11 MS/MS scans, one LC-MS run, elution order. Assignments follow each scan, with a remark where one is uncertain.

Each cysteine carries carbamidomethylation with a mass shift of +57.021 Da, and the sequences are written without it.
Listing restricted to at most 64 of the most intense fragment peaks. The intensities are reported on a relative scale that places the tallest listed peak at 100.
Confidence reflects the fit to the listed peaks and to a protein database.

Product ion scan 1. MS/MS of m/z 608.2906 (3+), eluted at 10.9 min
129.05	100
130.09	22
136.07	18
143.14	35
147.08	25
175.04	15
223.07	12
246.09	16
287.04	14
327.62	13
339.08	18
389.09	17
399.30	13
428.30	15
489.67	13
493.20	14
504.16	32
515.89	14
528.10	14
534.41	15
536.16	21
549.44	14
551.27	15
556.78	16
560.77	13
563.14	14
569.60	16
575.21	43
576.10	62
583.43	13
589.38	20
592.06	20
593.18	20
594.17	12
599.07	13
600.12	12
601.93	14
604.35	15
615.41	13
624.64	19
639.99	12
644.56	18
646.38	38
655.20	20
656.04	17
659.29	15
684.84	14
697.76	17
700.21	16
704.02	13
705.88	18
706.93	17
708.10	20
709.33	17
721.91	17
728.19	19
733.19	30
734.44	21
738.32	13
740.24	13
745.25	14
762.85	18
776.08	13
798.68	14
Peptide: AVKEFEANGGSSAAN(deam)GGGAK (near certain)
Precursor mass error: +0.4 ppm | Order not fixed by the main ion series: A1-K3, E4-S11, G16-A19
Fragment annotation:
129.05	y1-H2O
575.21	y7 or b5
646.38	y8
143.14	a2
504.16	y6
733.19	y9
147.08	y1
589.38	b12++
624.64	y15++ or b13++
762.85	y17++
389.09	y5

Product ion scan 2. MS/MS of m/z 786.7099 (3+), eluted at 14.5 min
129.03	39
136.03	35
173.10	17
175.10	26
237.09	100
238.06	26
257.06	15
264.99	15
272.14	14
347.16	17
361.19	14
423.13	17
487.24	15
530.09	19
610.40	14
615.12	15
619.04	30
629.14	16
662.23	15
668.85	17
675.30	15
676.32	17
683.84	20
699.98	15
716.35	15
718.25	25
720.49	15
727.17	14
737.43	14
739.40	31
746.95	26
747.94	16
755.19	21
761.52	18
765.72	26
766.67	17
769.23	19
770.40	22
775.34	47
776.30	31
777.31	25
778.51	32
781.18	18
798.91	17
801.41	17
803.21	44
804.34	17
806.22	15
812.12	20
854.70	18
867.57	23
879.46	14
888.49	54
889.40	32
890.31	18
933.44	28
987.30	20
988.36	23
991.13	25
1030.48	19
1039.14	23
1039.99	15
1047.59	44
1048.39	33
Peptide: TYNNN(deam)QQQQNHVIGSGLNATR (toss-up); else TYNN(deam)NQQQQNHVIGSGLNATR (long shot); else TYNNNQ(deam)QQQNHVIGSGLNATR (long shot); else TYNNNQQ(deam)QQNHVIGSGLNATR (long shot)
The site of the modification is ambiguous.
Fragment annotation for the first candidate:
237.09	a2
888.49	y9
775.34	y8
1047.59	y19++
136.03	imm(Y)
889.40	y9 iso1
933.44	y17++
175.10	y1
718.25	y7 or b6-H2O
812.12	y15++ or b14-H2O++
683.84	y13++
347.16	y3
264.99	b2
361.19	b3-H2O

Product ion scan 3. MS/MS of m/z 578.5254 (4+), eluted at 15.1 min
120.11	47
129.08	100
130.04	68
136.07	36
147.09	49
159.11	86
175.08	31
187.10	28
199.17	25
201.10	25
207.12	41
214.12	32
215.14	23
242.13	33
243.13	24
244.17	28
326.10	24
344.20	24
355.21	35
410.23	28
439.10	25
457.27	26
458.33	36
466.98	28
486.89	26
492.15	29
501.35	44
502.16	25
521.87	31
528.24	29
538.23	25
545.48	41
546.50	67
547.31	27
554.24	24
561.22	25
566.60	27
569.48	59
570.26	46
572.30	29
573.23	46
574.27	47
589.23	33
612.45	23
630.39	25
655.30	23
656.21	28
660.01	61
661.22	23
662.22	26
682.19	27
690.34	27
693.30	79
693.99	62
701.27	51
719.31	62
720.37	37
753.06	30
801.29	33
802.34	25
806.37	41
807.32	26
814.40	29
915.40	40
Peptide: LN(deam)HNHSDICINWSGGLHHAK (toss-up); else LNHN(deam)HSDICINWSGGLHHAK (toss-up)
The site of the modification is ambiguous.
Fragment annotation for the first candidate:
129.08	y1-H2O
159.11	imm(W)
719.31	y7
701.27	y7-H2O
147.09	y1
574.27	precursor-H2O++++
806.37	y8
720.37	y7 iso1
355.21	y3
492.15	y4
410.23	b7++
466.98	b8++
690.34	y12++
662.22	y6
807.32	y8 iso1
201.10	a2 or y2-NH3
554.24	y10++

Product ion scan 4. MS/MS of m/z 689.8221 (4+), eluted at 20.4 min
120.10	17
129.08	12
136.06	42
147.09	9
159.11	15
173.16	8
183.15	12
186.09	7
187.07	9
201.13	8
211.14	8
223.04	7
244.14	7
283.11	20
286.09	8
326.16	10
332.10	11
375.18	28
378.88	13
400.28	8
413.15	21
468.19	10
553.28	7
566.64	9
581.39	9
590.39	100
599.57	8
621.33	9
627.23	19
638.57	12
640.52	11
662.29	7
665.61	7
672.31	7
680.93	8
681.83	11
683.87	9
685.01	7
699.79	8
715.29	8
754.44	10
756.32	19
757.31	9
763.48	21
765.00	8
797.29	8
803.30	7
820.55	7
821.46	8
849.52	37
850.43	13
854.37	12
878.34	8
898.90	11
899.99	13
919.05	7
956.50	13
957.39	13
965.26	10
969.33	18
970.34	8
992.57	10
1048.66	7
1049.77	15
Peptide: VSYFYNADVGN(deam)FHYGAGHPMKPQR (very likely)
Precursor mass error: -0.3 ppm | Order not fixed by the main ion series: V1-S2, F4-A7, G10-N11, F12-H13, Y14-H18, P19-K21, P22-R24
Fragment annotation:
136.06	imm(Y)
849.52	y15++
763.48	y13++
756.32	y6 or b6-H2O
120.10	imm(F)
159.11	a2
956.50	y17++
378.88	y6++
332.10	b3-H2O
898.90	y16++
187.07	b2
621.33	y11++
400.28	y3
286.09	y2-NH3
803.30	y21+++

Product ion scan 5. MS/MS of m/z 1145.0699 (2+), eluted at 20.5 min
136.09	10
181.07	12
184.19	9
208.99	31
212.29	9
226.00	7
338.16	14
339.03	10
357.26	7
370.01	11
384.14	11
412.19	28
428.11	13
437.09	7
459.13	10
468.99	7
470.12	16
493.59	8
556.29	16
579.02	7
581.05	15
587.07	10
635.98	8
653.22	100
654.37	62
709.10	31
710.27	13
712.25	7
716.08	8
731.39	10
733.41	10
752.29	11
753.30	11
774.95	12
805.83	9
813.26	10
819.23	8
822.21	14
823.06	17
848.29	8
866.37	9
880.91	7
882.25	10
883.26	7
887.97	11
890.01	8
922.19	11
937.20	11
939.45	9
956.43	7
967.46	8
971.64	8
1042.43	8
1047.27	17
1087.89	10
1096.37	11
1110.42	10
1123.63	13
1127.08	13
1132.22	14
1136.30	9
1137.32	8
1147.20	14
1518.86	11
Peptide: no peptide assigned

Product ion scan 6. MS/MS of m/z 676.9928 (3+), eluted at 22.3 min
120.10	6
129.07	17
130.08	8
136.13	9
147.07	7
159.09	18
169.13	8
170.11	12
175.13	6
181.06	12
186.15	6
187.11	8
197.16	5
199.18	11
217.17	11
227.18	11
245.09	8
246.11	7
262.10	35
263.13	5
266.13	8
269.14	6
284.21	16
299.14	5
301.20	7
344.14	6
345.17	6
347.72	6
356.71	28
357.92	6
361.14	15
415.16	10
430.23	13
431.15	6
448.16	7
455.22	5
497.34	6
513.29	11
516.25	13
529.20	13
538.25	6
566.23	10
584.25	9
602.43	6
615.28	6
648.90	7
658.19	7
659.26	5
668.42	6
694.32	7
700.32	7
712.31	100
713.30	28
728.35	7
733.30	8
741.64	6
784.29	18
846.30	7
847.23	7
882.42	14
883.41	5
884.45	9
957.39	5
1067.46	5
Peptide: NM(ox)VSVWNN(deam)GQGIPVTMHK (very likely); else NM(ox)VSVWN(deam)NGQGIPVTMHK (long shot)
The site of the modification is ambiguous.
Precursor mass error: +0.4 ppm | Order not fixed by the main ion series: N1-M2, V5-W6, G9-Q10, G11-I12
Fragment annotation for the first candidate:
712.31	y6
262.10	b2
356.71	y6++ or y10+++
713.30	y6 iso1
159.09	imm(W)
129.07	y1-H2O
284.21	y2
361.14	b3
882.42	y8
529.20	b5-H2O
516.25	y4
430.23	b4-H2O
181.06	b3++
415.16	y3
884.45	y16++
245.09	b2-NH3
733.30	b6
266.13	y2-H2O
847.23	b7
147.07	y1
694.32	y6-H2O
648.90	y12++
448.16	b4
344.14	b3-NH3
615.28	y5
1067.46	y10
883.41	y8 iso1

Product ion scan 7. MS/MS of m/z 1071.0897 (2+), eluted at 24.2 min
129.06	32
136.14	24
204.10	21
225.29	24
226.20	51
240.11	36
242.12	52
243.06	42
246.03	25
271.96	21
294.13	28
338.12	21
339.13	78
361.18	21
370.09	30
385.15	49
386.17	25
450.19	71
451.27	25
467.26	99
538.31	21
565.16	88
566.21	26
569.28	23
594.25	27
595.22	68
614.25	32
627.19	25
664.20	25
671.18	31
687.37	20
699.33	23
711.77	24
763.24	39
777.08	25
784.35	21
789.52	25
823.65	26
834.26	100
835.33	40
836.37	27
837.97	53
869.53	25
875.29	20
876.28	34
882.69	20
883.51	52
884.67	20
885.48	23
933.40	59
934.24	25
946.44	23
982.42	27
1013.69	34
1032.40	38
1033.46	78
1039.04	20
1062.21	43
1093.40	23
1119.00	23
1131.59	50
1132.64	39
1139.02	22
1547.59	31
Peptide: PQLQKPAPAFAGTAVVN(deam)GVFK (very likely)
Precursor mass error: -1.5 ppm | Order not fixed by the main ion series: P1-Q2, P6-T13, A14-V15, G18-V19, F20-K21
Fragment annotation:
834.26	y8
467.26	b4
565.16	y5
339.13	b3
450.19	y4
595.22	b5
837.97	y17++
226.20	b2
1131.59	b11-H2O
1062.21	precursor-H2O++
835.33	y8 iso1
1132.64	b11-H2O iso1
763.24	y7 or b7
129.06	y1-H2O
294.13	y2
566.21	y5 iso1
664.20	y6
451.27	y4 iso1

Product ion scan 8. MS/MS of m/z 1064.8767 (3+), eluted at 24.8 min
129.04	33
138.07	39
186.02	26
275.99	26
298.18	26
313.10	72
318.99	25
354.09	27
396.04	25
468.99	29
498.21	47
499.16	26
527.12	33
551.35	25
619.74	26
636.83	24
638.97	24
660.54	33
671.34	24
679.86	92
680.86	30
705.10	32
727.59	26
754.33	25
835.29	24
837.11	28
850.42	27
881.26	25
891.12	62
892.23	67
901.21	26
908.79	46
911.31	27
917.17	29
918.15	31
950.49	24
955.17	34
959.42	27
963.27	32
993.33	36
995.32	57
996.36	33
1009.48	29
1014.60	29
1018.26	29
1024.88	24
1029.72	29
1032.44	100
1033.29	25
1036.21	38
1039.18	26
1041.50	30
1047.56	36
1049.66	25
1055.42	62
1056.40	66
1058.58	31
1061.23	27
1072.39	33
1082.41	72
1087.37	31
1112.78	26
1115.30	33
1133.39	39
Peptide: RLVEPAETVSPASAPSQLPAGDQDADLDTLK with an M+1 precursor (toss-up)
Fragment annotation:
679.86	y13++
1082.41	b10
892.23	y17++
1055.42	y21++
995.32	b9
498.21	b4
1133.39	y10
996.36	b9 iso1
129.04	a1 or y1-H2O
1058.58	precursor-H2O+++
1087.37	b22++
1018.26	y9
917.17	b18++
298.18	b5++

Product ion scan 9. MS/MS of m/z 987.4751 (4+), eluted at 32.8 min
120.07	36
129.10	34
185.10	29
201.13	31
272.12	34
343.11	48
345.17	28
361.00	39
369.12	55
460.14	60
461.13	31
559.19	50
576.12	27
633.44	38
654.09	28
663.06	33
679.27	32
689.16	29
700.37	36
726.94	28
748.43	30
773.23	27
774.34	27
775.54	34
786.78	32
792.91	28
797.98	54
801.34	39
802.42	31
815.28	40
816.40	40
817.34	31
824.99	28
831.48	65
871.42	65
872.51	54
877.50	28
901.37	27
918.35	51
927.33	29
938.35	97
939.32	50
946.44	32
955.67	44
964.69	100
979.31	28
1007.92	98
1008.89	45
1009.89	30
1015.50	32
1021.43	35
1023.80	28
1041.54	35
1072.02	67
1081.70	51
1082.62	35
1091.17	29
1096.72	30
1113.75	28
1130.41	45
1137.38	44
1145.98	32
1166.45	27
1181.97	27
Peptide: VTCVVVDISKDDPEVQ(deam)FSWFVDDVEVHTAQTQPR (likely); else VTCVVVDISKDDPEVQFSWFVDDVEVHTAQTQPR with an M+1 precursor (long shot)
Fragment annotation for the first candidate:
1007.92	y17++
938.35	y8
460.14	b4
1081.70	y18++
939.32	y8 iso1
559.19	b5
343.11	b3-H2O
1130.41	y29+++
361.00	b3
801.34	y7
633.44	y11++
700.37	y6
120.07	imm(F)
272.12	y2
1145.98	y19++
201.13	b2
748.43	y13++
773.23	b7
1166.45	y10

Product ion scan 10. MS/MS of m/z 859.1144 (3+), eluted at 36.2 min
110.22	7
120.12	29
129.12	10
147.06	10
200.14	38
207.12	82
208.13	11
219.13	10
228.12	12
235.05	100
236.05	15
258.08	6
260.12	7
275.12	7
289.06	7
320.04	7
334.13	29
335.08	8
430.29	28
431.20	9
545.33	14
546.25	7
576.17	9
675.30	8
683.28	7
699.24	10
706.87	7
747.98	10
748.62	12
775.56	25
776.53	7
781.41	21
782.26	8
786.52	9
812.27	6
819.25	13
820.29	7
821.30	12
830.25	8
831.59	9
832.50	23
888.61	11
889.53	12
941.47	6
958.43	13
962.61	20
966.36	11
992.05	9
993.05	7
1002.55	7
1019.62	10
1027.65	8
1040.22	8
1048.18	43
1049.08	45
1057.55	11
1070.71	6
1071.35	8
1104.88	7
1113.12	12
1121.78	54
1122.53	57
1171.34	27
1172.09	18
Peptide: SFVFGDFLLHVQNIHFEN(deam)GLLK (near certain)
Precursor mass error: -2.2 ppm | Order not fixed by the main ion series: D6-F7, V11-I14, F16-E17, G19-L20
Fragment annotation:
235.05	b2
207.12	a2
1121.78	y19++
1048.18	y18++
334.13	b3
120.12	imm(F)
430.29	y4
1171.34	y20++
775.56	y13++
781.41	y20+++
545.33	y5
958.43	y8
821.30	y7
888.61	y15++
747.98	y19+++
1019.62	y17++
699.24	y18+++
147.06	y1
129.12	y1-H2O
431.20	y4 iso1
830.25	y21+++
260.12	y2
706.87	y12++
941.47	y8-NH3

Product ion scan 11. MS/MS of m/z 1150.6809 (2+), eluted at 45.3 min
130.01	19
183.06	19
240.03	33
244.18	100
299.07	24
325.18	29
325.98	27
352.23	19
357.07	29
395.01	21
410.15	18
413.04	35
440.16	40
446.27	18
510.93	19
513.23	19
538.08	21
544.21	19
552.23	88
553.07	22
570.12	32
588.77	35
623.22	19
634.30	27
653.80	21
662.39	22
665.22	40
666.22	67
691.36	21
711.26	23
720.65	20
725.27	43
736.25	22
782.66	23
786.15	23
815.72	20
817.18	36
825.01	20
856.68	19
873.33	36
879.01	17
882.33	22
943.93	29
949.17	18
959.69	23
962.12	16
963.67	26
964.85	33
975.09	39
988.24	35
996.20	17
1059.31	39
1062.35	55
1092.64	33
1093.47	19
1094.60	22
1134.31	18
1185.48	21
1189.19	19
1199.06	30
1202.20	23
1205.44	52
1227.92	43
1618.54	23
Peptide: LIVNLQPMPLRPAASDLIPIK with an M+1 precursor (long shot); else ELVIPRPRPGLLRFRNNPR (long shot)
More than one sequence is compatible with the scan.
Fragment annotation for the first candidate:
440.16	b4
357.07	y3
856.68	y8
130.01	y1-NH3

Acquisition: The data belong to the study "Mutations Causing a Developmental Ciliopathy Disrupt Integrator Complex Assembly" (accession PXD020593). The study's record names Drosophila melanogaster and Homo sapiens. Peptides were produced with trypsin as the protease. Run on Orbitrap Fusion. MS2 resolution: low (0.5 m/z tolerance).